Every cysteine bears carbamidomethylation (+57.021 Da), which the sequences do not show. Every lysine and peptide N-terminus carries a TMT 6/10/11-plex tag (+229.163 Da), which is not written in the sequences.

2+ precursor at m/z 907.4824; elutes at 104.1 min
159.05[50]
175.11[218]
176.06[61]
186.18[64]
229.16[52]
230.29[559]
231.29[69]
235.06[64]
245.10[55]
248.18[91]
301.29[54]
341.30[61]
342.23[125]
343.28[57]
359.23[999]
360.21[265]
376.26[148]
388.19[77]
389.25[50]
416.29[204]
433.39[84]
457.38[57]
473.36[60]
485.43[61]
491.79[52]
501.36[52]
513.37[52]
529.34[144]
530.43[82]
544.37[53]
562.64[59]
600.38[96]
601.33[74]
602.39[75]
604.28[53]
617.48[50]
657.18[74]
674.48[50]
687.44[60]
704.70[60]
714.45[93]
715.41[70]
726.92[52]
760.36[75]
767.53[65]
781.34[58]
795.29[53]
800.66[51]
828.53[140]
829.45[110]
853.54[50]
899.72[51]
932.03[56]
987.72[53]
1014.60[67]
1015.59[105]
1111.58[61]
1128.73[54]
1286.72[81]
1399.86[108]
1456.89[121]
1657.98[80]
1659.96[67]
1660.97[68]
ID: WIANNWINVDPSR [99%]
PTMs: only the fixed ones
Formula: C80[13C]4H125N22[15N]O22
Share of listed intensity explained: 42%
Bond coverage: 9 of 12
From protein: Transmembrane prolyl 4-hydroxylase (P4HTM, Q9NXG6)
Protein positions: 452-464
Species: Homo sapiens
Observed mass: 1812.950 Da
Stretches of unproven order: N8-D10, P11-S12
Identified fragments:
159.05[50] imm(W)
175.11[218] y1
176.06[61] unknown
186.18[64] unknown
229.16[52] unknown
230.29[559] unknown
231.29[69] unknown
235.06[64] unknown
245.10[55] y2-NH3
248.18[91] unknown
301.29[54] unknown
341.30[61] y3-H2O
342.23[125] y3-NH3
343.28[57] unknown
359.23[999] y3
360.21[265] y3 iso1
376.26[148] unknown
388.19[77] a1
389.25[50] unknown
416.29[204] b1
433.39[84] unknown
457.38[57] unknown
473.36[60] unknown
485.43[61] unknown
491.79[52] unknown
501.36[52] a2
513.37[52] unknown
529.34[144] b2
530.43[82] unknown
544.37[53] unknown
562.64[59] unknown
600.38[96] b3
601.33[74] unknown
602.39[75] unknown
604.28[53] unknown
617.48[50] unknown
657.18[74] unknown
674.48[50] unknown
687.44[60] y6
704.70[60] unknown
714.45[93] b4
715.41[70] unknown
726.92[52] unknown
760.36[75] unknown
767.53[65] unknown
781.34[58] unknown
795.29[53] unknown
800.66[51] unknown
828.53[140] b5
829.45[110] unknown
853.54[50] unknown
899.72[51] unknown
932.03[56] unknown
987.72[53] unknown
1014.60[67] b6
1015.59[105] unknown
1111.58[61] unknown
1128.73[54] unknown
1286.72[81] unknown
1399.86[108] unknown
1456.89[121] unknown
1657.98[80] unknown
1659.96[67] unknown
1660.97[68] unknown

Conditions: Source organism: Homo sapiens. The digestion used trypsin. How were the spectra acquired? On Orbitrap Fusion, using HCD. Low-resolution MS/MS; allow 0.5 m/z on fragment masses.